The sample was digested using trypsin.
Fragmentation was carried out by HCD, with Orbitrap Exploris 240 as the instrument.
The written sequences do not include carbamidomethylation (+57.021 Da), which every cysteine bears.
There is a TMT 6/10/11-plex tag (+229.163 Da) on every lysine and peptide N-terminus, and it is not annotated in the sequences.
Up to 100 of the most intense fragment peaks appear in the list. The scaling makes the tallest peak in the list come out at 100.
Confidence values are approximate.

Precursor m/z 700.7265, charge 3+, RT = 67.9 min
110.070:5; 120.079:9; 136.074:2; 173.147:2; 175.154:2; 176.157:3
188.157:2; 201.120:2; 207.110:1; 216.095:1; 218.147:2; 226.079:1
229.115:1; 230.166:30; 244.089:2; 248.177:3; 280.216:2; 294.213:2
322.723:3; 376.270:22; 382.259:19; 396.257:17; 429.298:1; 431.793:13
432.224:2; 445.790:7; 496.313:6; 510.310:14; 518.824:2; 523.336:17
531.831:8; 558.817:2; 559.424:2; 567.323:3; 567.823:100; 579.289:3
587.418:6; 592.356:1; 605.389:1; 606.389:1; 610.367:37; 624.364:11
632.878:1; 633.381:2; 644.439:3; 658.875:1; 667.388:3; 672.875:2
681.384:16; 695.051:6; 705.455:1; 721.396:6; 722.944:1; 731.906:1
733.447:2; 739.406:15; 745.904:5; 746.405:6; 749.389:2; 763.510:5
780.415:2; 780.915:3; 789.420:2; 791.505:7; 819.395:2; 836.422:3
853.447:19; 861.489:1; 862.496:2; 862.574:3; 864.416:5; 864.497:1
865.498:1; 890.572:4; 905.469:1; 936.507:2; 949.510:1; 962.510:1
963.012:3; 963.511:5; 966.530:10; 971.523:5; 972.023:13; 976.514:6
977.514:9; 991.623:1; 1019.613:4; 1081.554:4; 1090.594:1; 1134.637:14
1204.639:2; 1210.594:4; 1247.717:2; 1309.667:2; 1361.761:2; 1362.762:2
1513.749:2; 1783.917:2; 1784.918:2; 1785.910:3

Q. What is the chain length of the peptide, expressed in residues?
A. It contains 12 residues.

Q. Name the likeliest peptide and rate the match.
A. KGFVEDLNESFK (confidence 99%)

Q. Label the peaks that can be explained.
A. 120.079 is imm F; 201.120 is internal VE-CO; 216.095 is internal NE-CO; 226.079 is internal NE-H2O; 229.115 is internal VE; 230.166 is tag ion; 244.089 is internal NE; 294.213 is b1 2+; 322.723 is b2 2+; 376.270 is y1; 396.257 is b3 2+; 445.790 is b4 2+; 510.310 is b5 2+; 523.336 is y2; 558.817 is b6-H2O 2+; 559.424 is a1; 567.823 is b6 2+; 587.418 is b1; 592.356 is y3-H2O; 610.367 is y3; 624.364 is b7 2+; 644.439 is b2; 672.875 is b8-NH3 2+; 681.384 is b8 2+; 695.051 is precursor-NH3 3+; 721.396 is y4-H2O; 739.406 is y4; 745.904 is b9 2+; 746.405 is b9 2+ iso1; 763.510 is a3; 780.415 is b10-H2O 2+; 780.915 is b10-H2O 2+ iso1; 789.420 is b10 2+; 791.505 is b3; 836.422 is y5-NH3; 853.447 is y5; 862.574 is a4; 890.572 is b4; 949.510 is y6-NH3; 966.530 is y6; 991.623 is a5; 1019.613 is b5; 1081.554 is y7; 1134.637 is b6; 1210.594 is y8; 1247.717 is b7; 1309.667 is y9; 1361.761 is b8; 1362.762 is b8 iso1; 1513.749 is y11

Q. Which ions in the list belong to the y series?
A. y1, y2, y3, y4, y5, y6, y7, y8, y9 and y11.

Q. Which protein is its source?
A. Protein disulfide-isomerase TMX3 (Tmx3, Q8BXZ1), residues 28 to 39.

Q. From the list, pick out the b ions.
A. b1, b2, b3, b4, b5, b6, b7, b8, b9 and b10.